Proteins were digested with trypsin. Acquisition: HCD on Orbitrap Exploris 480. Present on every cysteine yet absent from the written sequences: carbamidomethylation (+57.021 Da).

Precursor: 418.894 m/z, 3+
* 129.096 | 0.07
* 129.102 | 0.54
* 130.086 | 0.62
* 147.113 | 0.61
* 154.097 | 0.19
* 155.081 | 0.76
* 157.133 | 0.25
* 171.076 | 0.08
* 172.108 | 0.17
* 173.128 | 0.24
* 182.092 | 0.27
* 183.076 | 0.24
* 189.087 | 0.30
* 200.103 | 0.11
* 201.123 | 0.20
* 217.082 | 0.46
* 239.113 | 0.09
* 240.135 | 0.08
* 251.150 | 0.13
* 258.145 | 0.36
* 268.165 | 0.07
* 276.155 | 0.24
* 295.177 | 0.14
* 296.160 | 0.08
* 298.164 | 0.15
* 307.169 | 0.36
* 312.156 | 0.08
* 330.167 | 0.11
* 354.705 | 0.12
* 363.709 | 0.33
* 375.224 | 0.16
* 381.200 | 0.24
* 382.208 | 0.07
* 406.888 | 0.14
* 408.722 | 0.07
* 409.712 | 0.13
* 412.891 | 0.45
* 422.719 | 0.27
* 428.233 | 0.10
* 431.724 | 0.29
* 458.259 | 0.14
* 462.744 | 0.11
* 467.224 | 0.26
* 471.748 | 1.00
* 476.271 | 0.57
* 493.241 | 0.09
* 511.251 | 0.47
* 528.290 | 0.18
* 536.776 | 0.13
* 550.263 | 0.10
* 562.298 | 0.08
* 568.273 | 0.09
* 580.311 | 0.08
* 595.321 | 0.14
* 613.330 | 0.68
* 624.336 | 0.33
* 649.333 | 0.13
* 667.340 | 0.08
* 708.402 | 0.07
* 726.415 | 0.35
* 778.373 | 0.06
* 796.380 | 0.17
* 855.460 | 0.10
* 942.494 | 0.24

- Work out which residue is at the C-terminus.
  Lysine, K.

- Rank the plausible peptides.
  1) QALSELHTVEK (prob. 0.99)

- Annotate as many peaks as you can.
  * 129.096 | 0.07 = unassigned
* 129.102 | 0.54 = y1-H2O
* 130.086 | 0.62 = y1-NH3
* 147.113 | 0.61 = y1
* 154.097 | 0.19 = unassigned
* 155.081 | 0.76 = unassigned
* 157.133 | 0.25 = unassigned
* 171.076 | 0.08 = unassigned
* 172.108 | 0.17 = a2
* 173.128 | 0.24 = int(LS-CO)
* 182.092 | 0.27 = b2-H2O
* 183.076 | 0.24 = b2-NH3
* 189.087 | 0.30 = int(SE-CO)
* 200.103 | 0.11 = b2
* 201.123 | 0.20 = int(LS)
* 217.082 | 0.46 = int(SE)
* 239.113 | 0.09 = int(HT)
* 240.135 | 0.08 = unassigned
* 251.150 | 0.13 = int(LH)
* 258.145 | 0.36 = y2-H2O
* 268.165 | 0.07 = unassigned
* 276.155 | 0.24 = y2
* 295.177 | 0.14 = b3-H2O
* 296.160 | 0.08 = b3-NH3
* 298.164 | 0.15 = y5-H2O++
* 307.169 | 0.36 = y5++
* 312.156 | 0.08 = int(LSE-H2O)
* 330.167 | 0.11 = int(LSE)
* 354.705 | 0.12 = y6-H2O++
* 363.709 | 0.33 = y6++
* 375.224 | 0.16 = y3
* 381.200 | 0.24 = b7-H2O++
* 382.208 | 0.07 = b4-H2O
* 406.888 | 0.14 = unassigned
* 408.722 | 0.07 = unassigned
* 409.712 | 0.13 = unassigned
* 412.891 | 0.45 = precursor-H2O+++
* 422.719 | 0.27 = unassigned
* 428.233 | 0.10 = y7++
* 431.724 | 0.29 = b8-H2O++
* 458.259 | 0.14 = y4-H2O
* 462.744 | 0.11 = y8-H2O++
* 467.224 | 0.26 = int(SELH)
* 471.748 | 1.00 = y8++
* 476.271 | 0.57 = y4
* 493.241 | 0.09 = unassigned
* 511.251 | 0.47 = b5-H2O
* 528.290 | 0.18 = y9++
* 536.776 | 0.13 = unassigned
* 550.263 | 0.10 = unassigned
* 562.298 | 0.08 = unassigned
* 568.273 | 0.09 = unassigned
* 580.311 | 0.08 = unassigned
* 595.321 | 0.14 = y5-H2O
* 613.330 | 0.68 = y5
* 624.336 | 0.33 = b6-H2O
* 649.333 | 0.13 = unassigned
* 667.340 | 0.08 = unassigned
* 708.402 | 0.07 = y6-H2O
* 726.415 | 0.35 = y6
* 778.373 | 0.06 = unassigned
* 796.380 | 0.17 = unassigned
* 855.460 | 0.10 = y7
* 942.494 | 0.24 = y8